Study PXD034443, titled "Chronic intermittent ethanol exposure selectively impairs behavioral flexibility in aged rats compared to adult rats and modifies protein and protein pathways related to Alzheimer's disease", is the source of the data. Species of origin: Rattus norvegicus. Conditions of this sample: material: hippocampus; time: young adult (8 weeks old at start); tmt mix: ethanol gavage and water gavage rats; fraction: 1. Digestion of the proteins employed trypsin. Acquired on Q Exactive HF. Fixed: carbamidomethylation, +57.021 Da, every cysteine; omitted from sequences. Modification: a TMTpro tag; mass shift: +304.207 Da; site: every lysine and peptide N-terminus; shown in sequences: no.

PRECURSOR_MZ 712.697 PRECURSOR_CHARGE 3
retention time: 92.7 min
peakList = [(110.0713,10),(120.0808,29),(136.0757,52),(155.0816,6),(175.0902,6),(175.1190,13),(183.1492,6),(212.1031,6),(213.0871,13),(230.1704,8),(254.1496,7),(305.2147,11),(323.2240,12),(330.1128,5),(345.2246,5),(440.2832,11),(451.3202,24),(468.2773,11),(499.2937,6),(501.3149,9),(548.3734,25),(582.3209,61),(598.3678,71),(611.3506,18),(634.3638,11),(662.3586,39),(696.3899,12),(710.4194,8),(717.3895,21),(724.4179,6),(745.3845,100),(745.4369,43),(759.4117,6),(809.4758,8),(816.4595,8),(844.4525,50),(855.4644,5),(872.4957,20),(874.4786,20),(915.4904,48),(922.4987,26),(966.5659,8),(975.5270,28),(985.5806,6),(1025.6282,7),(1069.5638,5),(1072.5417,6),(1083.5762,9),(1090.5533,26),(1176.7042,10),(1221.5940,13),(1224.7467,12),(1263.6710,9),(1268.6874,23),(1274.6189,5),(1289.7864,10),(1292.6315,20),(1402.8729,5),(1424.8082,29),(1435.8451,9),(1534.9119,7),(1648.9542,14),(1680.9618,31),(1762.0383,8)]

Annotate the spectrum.
120.0808 is immonium F, 136.0757 is immonium Y, 155.0816 is int. PG, 175.1190 is y1, 254.1496 is int. PGV, 305.2147 is intact tag, 345.2246 is y3, 440.2832 is a1, 468.2773 is b1, 501.3149 is y5, 582.3209 is b2, 598.3678 is y6, 717.3895 is a3, 745.3845 is b3, 745.4369 is y7, 816.4595 is a4, 844.4525 is b4, 874.4786 is y8, 915.4904 is b5, 975.5270 is y9, 1072.5417 is y10-H2O, 1090.5533 is y10, 1221.5940 is y11, 1274.6189 is y12-H2O, 1292.6315 is y12

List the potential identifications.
{"YNYVAMDTEFPGVVAR": "very high"}

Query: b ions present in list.
b1, b2, b3, b4 and b5.

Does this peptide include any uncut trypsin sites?
No missed sites.

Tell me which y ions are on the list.
y1, y3, y5, y6, y7, y8, y9, y10, y11 and y12.